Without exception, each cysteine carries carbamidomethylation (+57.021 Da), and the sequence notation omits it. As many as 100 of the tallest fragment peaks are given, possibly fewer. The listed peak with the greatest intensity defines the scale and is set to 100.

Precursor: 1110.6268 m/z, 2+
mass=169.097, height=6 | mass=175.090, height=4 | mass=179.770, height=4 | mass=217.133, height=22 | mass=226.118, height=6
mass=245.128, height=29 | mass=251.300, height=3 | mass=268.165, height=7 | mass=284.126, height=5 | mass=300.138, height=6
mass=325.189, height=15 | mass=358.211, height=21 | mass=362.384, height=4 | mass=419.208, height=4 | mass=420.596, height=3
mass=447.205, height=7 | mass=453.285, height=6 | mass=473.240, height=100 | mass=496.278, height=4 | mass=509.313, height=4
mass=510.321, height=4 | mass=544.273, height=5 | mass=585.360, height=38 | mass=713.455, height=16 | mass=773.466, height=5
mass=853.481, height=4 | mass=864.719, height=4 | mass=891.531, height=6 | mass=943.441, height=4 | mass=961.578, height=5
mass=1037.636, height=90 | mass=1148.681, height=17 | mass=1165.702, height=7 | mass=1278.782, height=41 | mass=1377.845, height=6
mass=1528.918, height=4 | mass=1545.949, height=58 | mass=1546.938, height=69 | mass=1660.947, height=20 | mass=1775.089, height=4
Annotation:
  169.097 AP internal
  175.090 a2
  217.133 PF-CO internal
  226.118 QP internal
  245.128 PF internal
  268.165 PAV internal
  284.126 DPA internal
  300.138 b3
  325.189 PQV internal
  358.211 PFL internal
  419.208 a4
  447.205 b4
  453.285 PQVK internal
  473.240 PFLD internal
  585.360 y5
  713.455 y6
  773.466 y14++
  1037.636 y9
  1148.681 y10-NH3
  1165.702 y10
  1278.782 y11
  1377.845 y12
  1528.918 y14-NH3
  1545.949 y14
  1660.947 y15
Candidate: MAPFLDPAVIQPQVKPVLEK, probability 99%
Chemical formula: C104H170N24O27S
Monoisotopic mass: 2219.2388 Da
Precursor mass error: +0.1 ppm
Share of listed intensity explained: 81%
Bonds covered: 10 of 19
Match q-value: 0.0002
Measured neutral mass: 2219.239 Da
Order not shown by the fragments: M1-P3, P7-A8, P12-V14, P16-K20

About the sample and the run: The study covers Spodoptera frugiperda and Trichoplusia ni. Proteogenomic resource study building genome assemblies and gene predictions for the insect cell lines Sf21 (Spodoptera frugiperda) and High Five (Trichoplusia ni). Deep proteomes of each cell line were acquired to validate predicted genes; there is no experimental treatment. Conditions of this sample: strain: High Five; material: cells; extract: tryptic peptides, high pH reversed-phase prefractionated; method: MaxQuant Andromeda peak list, HCD FTMS. Protein digestion was performed with trypsin. Multiply charged fragments may be listed at their singly charged m/z, since the data were charge-deconvoluted.